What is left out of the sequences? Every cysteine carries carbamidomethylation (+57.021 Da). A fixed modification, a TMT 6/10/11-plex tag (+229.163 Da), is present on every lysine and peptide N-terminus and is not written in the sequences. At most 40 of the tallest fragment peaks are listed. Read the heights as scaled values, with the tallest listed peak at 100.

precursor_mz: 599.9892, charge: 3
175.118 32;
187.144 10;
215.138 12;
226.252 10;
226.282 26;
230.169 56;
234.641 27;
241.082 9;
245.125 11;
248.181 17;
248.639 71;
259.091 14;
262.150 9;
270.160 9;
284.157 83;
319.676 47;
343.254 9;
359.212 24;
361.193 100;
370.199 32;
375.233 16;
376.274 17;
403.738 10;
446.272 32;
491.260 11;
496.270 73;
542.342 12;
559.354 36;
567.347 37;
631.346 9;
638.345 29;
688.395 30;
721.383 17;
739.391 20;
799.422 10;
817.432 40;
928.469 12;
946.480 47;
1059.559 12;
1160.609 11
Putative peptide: EHAATLEEELALSR
Conf.: 99%
Other contenders: nothing close
PTMs: only the fixed ones
Molecular formula: C74[13C]4H129N20[15N]O27
Calculated monoisotopic mass: 1796.9471 Da
Mass error: -0.8 ppm
Share of listed intensity explained: 83%
Cleavages seen: 13 of 13
Protein match: Protein O-linked-mannose beta-1,4-N-acetylglucosaminyltransferase 2 (POMGNT2, Q8NAT1)
Protein positions: 27-40
Measured neutral mass: 1796.946 Da
Order not fixed by the main ion series: none
Annotated peaks: 175.12 is y1, 262.15 is y2, 375.23 is y3, 446.27 is y4, 559.35 is y5, 688.40 is y6, 817.43 is y7, 946.48 is y8, 1059.56 is y9, 1160.61 is y10, 359.21 is b1, 496.27 is b2, 248.64 is b2²⁺, 284.16 is b3²⁺, 638.35 is b4, 319.68 is b4²⁺, 739.39 is b5, 370.20 is b5²⁺, 491.26 is b7²⁺, 245.13 is y2-NH3, 799.42 is y7-H2O, 928.47 is y8-H2O, 721.38 is b5-H2O, 361.19 is b5-H2O²⁺, 187.14 is internal TL-CO, 215.14 is internal TL, 241.08 is internal EE-H2O, 259.09 is internal EE, 230.17 is intact tag

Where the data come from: Species sampled: Homo sapiens. The digest was prepared with trypsin. These are HCD spectra acquired on Orbitrap Fusion.